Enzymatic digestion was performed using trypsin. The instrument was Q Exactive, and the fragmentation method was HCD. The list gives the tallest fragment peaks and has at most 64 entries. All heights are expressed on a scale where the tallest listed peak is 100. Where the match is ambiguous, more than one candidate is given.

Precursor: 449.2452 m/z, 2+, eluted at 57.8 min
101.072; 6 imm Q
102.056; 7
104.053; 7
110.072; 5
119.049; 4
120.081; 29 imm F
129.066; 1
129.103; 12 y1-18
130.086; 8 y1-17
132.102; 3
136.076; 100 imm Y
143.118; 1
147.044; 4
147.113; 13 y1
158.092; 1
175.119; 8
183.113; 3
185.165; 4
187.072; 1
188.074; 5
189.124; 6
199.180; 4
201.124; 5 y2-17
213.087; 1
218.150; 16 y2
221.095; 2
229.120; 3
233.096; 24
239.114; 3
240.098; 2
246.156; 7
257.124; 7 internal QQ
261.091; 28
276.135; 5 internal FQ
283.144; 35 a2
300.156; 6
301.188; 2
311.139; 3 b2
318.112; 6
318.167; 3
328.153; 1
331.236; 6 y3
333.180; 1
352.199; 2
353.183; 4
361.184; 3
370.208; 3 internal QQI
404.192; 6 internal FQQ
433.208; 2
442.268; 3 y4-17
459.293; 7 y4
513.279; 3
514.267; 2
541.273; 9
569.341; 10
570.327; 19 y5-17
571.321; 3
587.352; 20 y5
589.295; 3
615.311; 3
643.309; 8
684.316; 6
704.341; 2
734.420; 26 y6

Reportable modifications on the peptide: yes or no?
No.

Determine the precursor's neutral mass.
896.476 Da = 2 × (m/z − 1.00728).

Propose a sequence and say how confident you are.
YFQQIAK (confidence 0.99)

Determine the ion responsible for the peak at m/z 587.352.
For m/z 587.352, the assignment is y5: the last 5 residues (QQIAK), charge 1+.

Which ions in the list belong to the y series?
y1, y2, y3, y4, y5 and y6.